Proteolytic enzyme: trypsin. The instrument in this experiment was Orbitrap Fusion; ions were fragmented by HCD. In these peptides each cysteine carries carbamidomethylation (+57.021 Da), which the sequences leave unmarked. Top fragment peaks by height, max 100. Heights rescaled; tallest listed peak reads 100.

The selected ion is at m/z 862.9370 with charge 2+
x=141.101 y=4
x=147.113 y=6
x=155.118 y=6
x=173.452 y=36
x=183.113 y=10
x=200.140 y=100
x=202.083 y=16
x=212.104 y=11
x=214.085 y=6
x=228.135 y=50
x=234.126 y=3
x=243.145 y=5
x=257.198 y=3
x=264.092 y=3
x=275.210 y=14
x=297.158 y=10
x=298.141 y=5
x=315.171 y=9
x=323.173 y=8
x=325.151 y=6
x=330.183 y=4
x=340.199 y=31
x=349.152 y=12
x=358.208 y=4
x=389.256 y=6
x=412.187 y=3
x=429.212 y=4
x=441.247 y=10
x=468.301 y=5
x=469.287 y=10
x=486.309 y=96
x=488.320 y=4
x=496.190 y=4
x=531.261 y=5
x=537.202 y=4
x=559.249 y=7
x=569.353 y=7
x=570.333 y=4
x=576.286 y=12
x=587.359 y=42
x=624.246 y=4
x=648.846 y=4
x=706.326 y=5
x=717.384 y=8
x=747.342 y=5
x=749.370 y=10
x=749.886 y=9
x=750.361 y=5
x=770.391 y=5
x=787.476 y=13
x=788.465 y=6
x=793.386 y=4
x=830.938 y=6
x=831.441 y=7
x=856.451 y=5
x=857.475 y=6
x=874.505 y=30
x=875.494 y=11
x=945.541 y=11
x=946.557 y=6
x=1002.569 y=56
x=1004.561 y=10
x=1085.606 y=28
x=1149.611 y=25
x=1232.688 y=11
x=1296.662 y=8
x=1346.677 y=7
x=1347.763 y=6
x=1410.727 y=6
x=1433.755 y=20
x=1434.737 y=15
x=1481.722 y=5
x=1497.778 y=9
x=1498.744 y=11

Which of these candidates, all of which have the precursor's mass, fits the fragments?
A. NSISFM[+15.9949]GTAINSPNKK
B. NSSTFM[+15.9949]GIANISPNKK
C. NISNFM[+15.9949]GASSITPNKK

Choose C, NISNFM[+15.9949]GASSITPNKK. Compare the matched b and y ions: 7 for A, 5 for B and 18 for C.

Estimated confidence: very high
Matched peaks: 147.113 is y1; 275.210 is y2; 389.256 is y3; 486.309 is y4; 587.359 is y5; 787.476 is y7; 874.505 is y8; 945.541 is y9; 1002.569 is y10; 1149.611 is y11; 1296.662 is y12; 648.846 is y12^2; 1410.727 is y13; 1497.778 is y14; 749.370 is y14^2; 228.135 is b2; 315.171 is b3; 429.212 is b4; 576.286 is b5; 257.198 is y2-H2O; 468.301 is y4-H2O; 469.287 is y4-NH3; 569.353 is y5-H2O; 570.333 is y5-NH3; 857.475 is y8-NH3; 1085.606 is y11-CH4SO; 1433.755 is y14-CH4SO; 717.384 is y14-CH4SO^2; 297.158 is b3-H2O; 298.141 is b3-NH3; 412.187 is b4-NH3; 559.249 is b5-NH3; 200.140 is a2; 202.083 is int. SN; 212.104 is int. PN; 340.199 is int. PNK; 349.152 is int. SNF; 441.247 is int. TPNK; 496.190 is int. SNFM[+15.9949]